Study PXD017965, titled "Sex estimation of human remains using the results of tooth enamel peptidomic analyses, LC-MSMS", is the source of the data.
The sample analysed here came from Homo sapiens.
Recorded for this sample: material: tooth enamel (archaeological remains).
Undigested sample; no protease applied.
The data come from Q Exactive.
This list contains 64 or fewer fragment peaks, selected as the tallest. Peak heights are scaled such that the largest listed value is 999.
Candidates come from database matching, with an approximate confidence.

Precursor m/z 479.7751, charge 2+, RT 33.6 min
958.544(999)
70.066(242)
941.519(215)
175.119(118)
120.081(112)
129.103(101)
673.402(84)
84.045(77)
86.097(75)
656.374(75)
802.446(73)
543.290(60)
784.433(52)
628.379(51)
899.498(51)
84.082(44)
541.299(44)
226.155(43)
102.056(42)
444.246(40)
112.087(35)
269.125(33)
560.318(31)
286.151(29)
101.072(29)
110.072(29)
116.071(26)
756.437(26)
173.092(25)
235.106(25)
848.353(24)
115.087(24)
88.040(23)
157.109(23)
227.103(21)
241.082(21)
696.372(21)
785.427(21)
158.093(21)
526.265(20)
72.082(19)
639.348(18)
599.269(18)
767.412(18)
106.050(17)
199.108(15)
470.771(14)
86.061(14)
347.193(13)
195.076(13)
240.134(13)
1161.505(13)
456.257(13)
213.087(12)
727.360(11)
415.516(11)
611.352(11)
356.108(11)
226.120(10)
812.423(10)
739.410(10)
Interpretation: ERLGSLQR
Reliability: 0.75
Competing matches: REAVSQLR (confidence 0.20); RELGSLQR (confidence 0.05)
Interpreted peaks (best match):
- 958.54: precursor+
- 175.12: y1+
- 673.40: y6+
- 84.05: imm E-H2O
- 86.10: imm L/I
- 656.37: b6+
- 543.29: b5+
- 784.43: b7+
- 628.38: a6+
- 102.06: a1+
- 112.09: imm R-NH3
- 269.13: b2-NH3+
- 560.32: y5+
- 286.15: b2+
- 101.07: imm Q
- 756.44: a7+
- 157.11: y1-H2O+
- 158.09: y1-NH3+
- 526.27: b5-NH3+
- 639.35: b6-NH3+
- 767.41: b7-NH3+
- 470.77: precursor-H2O++
- 456.26: b4+